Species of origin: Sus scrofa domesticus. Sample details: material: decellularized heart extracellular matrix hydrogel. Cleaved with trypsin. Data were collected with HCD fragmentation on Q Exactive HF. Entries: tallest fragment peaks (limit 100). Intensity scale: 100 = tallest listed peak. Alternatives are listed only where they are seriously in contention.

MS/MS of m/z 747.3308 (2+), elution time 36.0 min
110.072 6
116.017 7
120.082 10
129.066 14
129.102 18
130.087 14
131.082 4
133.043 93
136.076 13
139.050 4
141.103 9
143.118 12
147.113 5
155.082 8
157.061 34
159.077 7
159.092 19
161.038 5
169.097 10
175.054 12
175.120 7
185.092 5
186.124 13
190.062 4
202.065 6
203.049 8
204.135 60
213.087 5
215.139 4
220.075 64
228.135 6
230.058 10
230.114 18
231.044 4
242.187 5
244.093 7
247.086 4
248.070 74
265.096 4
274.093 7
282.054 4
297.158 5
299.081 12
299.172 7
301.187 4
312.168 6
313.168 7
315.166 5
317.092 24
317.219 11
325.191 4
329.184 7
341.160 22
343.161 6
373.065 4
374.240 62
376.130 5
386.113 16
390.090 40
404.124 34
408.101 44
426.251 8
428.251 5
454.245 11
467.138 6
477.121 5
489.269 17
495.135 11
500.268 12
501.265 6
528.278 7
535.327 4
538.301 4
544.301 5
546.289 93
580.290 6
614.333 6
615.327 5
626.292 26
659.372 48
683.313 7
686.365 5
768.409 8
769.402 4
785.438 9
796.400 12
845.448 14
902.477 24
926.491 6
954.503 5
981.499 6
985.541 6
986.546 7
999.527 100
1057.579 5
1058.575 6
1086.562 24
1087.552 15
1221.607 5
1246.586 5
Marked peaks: {"999.527": "y9", "546.289": "y5", "133.043": "a1", "248.070": "b2", "220.075": "a2", "659.372": "y6", "408.101": "b3", "390.090": "b3-H2O", "902.477": "y8", "1086.562": "y10", "341.160": "int. PGW", "159.092": "Imm-W", "129.102": "y1-H2O", "489.269": "y4", "130.087": "y1-NH3", "845.448": "y7", "500.268": "y9++", "495.135": "b4", "317.219": "y3", "454.245": "int. PGWI", "230.058": "b2-H2O", "155.082": "int. PG", "683.313": "int. PGWIGD[Carbamidomethyl]", "528.278": "y5-H2O", "343.161": "int. IGD[Carbamidomethyl]", "467.138": "a4", "147.113": "y1", "477.121": "b4-H2O", "1246.586": "y11", "242.187": "y2-H2O", "185.092": "int. SP"}
Likeliest peptide: C[Carbamidomethyl]SC[Carbamidomethyl]SPGWIGD[Carbamidomethyl]GIK, less likely; else C[Carbamidomethyl]SC[Carbamidomethyl]SPGWIGDGIK[Carbamidomethyl], less likely
Observed mass: 1492.647 Da